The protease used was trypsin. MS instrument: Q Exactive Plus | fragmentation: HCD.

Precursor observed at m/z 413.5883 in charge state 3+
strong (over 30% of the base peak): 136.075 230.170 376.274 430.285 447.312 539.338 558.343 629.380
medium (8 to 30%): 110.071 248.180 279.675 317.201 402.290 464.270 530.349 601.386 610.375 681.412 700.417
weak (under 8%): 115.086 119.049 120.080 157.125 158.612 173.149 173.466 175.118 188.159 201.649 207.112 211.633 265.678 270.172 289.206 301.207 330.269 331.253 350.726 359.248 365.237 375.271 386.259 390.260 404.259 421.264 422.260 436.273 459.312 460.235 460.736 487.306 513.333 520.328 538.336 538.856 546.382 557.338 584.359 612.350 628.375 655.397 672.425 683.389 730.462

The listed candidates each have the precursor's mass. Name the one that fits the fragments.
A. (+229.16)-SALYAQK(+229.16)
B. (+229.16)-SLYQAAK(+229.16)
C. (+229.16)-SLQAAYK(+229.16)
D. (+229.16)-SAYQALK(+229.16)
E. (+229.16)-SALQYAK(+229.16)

The answer is C. Match counts for b and y ions: 2 for A, 4 for B, 10 for C, 2 for D and 5 for E.

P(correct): 99%
Assignments: 376.274 [y1]; 539.338 [y2]; 270.172 [y2^2]; 610.375 [y3]; 681.412 [y4]; 317.201 [b1]; 430.285 [b2]; 558.343 [b3]; 629.380 [b4]; 700.417 [b5]; 359.248 [y1-17]; 612.350 [b4-17]; 683.389 [b5-17]; 289.206 [a1]; 402.290 [a2]; 530.349 [a3]; 601.386 [a4]; 672.425 [a5]; 136.075 [imm. Y]; 230.170 [whole tag]